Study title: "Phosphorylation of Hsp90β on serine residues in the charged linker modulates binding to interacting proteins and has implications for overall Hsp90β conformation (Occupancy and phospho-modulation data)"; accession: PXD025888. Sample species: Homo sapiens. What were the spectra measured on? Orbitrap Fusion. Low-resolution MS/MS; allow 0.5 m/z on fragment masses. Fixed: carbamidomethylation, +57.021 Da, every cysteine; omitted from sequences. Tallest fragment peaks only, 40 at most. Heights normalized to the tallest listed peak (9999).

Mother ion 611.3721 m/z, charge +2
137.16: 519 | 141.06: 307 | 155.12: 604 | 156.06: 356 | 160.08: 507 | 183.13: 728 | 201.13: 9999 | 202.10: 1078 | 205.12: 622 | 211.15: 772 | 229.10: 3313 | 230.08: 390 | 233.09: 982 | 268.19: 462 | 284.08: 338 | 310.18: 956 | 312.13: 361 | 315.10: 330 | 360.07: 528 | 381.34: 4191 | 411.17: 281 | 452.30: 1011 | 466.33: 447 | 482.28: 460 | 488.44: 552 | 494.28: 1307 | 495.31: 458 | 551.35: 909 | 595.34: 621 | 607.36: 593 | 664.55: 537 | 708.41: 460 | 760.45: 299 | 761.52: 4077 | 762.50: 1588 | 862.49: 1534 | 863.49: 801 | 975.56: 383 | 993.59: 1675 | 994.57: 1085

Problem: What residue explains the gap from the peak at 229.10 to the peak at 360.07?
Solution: The separation is 130.97, consistent with methionine (M) at residue mass 131.04.

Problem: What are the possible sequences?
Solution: DIMTPLVALLK(+8)
Confidence in the match: near certain
Next best: none found

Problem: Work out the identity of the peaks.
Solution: 155.12 -> y1, 268.19 -> y2, 381.34 -> y3, 452.30 -> y4, 551.35 -> y5, 664.55 -> y6, 761.52 -> y7, 862.49 -> y8, 993.59 -> y9, 229.10 -> b2, 360.07 -> b3, 137.16 -> y1-H2O, 975.56 -> y9-H2O, 211.15 -> b2-H2O, 201.13 -> a2, 762.50 -> y7 isotope, 863.49 -> y8 isotope, 994.57 -> y9 isotope

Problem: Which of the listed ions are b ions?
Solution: b2 and b3.

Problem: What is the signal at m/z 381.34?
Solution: The peak at m/z 381.34 is y3: the last 3 residues (LLK), charge 1+.